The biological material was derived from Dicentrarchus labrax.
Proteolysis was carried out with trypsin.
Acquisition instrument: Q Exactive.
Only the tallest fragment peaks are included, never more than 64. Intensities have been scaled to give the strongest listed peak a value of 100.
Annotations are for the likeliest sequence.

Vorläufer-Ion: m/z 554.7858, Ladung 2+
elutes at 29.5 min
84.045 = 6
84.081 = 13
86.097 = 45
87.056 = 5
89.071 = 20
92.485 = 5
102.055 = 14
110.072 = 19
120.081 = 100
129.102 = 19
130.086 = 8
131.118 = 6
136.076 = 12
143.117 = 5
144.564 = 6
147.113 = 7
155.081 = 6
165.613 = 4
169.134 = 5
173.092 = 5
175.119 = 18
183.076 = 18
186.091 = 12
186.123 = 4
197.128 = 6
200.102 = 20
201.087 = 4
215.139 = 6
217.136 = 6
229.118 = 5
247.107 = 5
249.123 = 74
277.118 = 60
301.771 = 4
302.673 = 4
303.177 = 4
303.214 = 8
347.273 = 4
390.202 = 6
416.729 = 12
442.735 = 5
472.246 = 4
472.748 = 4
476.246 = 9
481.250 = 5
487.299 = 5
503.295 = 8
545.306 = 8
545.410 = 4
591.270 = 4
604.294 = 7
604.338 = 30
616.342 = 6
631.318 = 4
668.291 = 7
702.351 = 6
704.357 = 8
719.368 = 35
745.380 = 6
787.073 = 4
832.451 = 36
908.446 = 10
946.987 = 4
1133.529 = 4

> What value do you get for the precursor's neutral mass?
1107.557 Da. Working: subtract the proton mass 1.00728 from the m/z, then multiply by 2.

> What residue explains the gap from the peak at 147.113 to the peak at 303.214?
Gap 156.101: arginine (R), residue mass 156.101.

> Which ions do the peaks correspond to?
{"y1 +K": 147.113, "y2 +R": 303.214, "y4 +AE": 503.295, "y5 +T": 604.338, "y5++": 302.673, "y6 +D": 719.368, "y7 +L": 832.451, "y7++": 416.729, "y8++ +E": 481.250, "b2 +FE": 277.118, "b3 +L": 390.202, "y1-H2O": 129.102, "y1-NH3": 130.086, "y8-H2O++": 472.246, "a2": 249.123, "int TA-H2O": 155.081, "int TA": 173.092, "int AE-H2O": 183.076, "int AE": 201.087, "int LD": 229.118, "imm(E-H2O)": 84.045, "imm(K-NH3)": 84.081, "imm(L/I)": 86.097, "imm(E)": 102.055, "imm(F)": 120.081, "y8-H2O++ M+1": 472.748}

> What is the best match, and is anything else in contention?
FELDTAERK (confidence 99%)

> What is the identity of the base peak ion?
Ion imm(F) is the peak at m/z 120.081: the immonium ion of phenylalanine.